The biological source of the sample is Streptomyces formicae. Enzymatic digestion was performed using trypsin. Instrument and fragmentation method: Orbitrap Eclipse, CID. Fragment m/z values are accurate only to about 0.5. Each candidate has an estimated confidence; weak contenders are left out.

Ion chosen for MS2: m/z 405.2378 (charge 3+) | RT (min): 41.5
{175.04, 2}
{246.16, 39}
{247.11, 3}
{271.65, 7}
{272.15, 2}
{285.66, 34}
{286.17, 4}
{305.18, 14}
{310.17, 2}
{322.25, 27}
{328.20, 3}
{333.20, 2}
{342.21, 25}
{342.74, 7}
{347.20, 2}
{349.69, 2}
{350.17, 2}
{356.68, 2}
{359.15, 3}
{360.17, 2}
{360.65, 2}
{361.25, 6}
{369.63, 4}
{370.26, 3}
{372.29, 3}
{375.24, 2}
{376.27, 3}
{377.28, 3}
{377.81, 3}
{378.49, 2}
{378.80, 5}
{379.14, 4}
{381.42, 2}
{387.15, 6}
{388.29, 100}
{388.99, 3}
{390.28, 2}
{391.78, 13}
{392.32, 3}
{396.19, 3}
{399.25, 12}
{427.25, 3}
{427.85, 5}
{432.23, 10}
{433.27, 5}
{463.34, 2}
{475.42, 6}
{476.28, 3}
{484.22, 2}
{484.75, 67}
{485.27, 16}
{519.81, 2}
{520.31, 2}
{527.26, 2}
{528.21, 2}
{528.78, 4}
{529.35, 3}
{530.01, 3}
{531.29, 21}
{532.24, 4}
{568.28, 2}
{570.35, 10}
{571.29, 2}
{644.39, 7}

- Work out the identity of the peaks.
  175.04 y1 +R, 246.16 y2 +A, 361.25 y3 +D, 432.23 y4 +A, 531.29 y5 +V, 644.39 y6 +L, 376.27 b1 +(+304.21)-A, 570.35 b3 +GH, 285.66 b3++, 342.21 b4++ +L, 427.25 b6++ +VA, 484.75 b7++ +D, 520.31 b8++ +A, 399.25 parent-H2O+++, 532.24 y5 M+1, 571.29 b3 M+1

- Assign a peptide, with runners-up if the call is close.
  - (+304.21)-AGHLVADAR	99%

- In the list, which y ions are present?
  y1, y2, y3, y4, y5 and y6.

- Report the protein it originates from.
  Cys-tRNA(Pro) deacylase YbaK (KY5_7030, A0A291QKF2), residues 782 to 790.

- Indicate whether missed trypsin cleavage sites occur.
  The peptide contains none.